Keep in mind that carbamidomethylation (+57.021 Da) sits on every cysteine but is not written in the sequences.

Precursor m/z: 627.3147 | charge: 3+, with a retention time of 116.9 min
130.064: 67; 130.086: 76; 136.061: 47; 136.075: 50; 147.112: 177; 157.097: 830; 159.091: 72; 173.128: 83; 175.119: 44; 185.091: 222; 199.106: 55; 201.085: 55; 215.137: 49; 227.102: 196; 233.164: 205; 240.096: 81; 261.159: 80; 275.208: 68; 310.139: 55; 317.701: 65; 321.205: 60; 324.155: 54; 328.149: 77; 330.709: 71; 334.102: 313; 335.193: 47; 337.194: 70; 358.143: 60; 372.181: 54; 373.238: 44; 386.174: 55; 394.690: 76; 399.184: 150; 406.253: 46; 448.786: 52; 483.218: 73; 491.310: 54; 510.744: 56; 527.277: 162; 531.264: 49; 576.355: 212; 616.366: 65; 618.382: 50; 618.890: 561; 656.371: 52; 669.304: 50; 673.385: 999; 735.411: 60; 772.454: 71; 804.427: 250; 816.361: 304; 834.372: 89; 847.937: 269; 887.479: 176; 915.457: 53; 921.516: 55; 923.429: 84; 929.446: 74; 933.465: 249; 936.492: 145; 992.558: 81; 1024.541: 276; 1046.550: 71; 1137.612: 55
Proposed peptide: EQKDWFIEMPTEAKK
Est. probability: 90%
Formula: C85H130N20O26S; Precursor error: +2.0 ppm; Explained intensity: 41%; Cleavages seen: 6 of 14; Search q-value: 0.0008; Neutral mass: 1878.922 Da; Order not fixed by the main ion series: E1-F6, P10-A13
Matched peaks: 130.086: y1-17, 147.112: y1, 159.091: imm. W, 185.091: b3-17^2, 240.096: b2-18, 275.208: y2, 310.139: int PTE-18, 328.149: int PTE, 337.194: y6^2, 358.143: int EMP, 399.184: int PTEA, 483.218: b4-18, 527.277: int PTEAK, 669.304: b5-18, 673.385: y6, 804.427: y7, 816.361: b6-18, 834.372: b6, 915.457: y8-18, 929.446: b7-18, 933.465: y8, 1046.550: y9

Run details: Species in the dataset: Macaca mulatta and Rattus norvegicus. Conditions of this sample: material: dorsolateral prefrontal cortex; time: 7 years of age; age group: young; extract: heat-stable fraction, total lysate (unenriched). Cleavage enzyme: trypsin. Mass spectrometer: Q Exactive.